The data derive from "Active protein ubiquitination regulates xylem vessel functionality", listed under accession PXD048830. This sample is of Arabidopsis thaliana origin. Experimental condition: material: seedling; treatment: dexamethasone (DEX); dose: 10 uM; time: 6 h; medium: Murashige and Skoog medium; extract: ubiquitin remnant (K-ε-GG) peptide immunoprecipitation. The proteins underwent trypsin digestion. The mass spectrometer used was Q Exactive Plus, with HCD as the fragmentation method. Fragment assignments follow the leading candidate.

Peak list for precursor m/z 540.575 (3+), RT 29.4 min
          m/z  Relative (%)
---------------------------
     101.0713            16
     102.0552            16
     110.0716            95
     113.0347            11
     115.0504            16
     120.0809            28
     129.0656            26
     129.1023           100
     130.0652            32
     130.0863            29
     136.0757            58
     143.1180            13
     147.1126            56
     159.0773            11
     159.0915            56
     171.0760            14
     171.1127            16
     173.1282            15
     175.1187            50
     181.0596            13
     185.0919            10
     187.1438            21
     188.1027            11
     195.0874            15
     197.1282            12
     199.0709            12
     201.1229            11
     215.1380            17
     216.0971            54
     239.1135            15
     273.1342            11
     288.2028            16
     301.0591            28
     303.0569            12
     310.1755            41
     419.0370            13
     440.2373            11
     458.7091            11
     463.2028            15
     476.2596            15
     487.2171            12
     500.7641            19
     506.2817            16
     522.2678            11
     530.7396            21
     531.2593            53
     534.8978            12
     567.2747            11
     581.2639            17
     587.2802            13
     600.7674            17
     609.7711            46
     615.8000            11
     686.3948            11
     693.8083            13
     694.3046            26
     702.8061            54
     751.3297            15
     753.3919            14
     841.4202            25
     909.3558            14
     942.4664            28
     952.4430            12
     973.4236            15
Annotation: 101.0713 is internal AG-28, 102.0552 is immonium E, 110.0716 is immonium H, 129.0656 is internal AG, 129.1023 is y_1-18, 130.0863 is y_1-17, 136.0757 is immonium Y, 147.1126 is y_1, 159.0773 is internal GT, 159.0915 is immonium W, 188.1027 is a_2, 199.0709 is b_2-17, 216.0971 is b_2, 310.1755 is y_2, 458.7091 is y_8^2+, 487.2171 is y_9^2+, 530.7396 is y_10^2+, 534.8978 is precursor-17^3+, 567.2747 is y_5, 581.2639 is y_11^2+, 600.7674 is y_12-18^2+, 609.7711 is y_12^2+, 693.8083 is y_13-18^2+, 694.3046 is y_13-17^2+, 702.8061 is y_13^2+, 751.3297 is y_14-17^2+, 973.4236 is y_9
Ranked matches: {"TNWGTSGPHDAGEYK": "very strong, 99%"}
Modifications: none | Molecular formula: C70H98N20O25 | Calculated mass: 1618.7012 Da | Cleavages seen: 9 of 14 | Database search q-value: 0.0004 | Precursor neutral mass: 1618.703 Da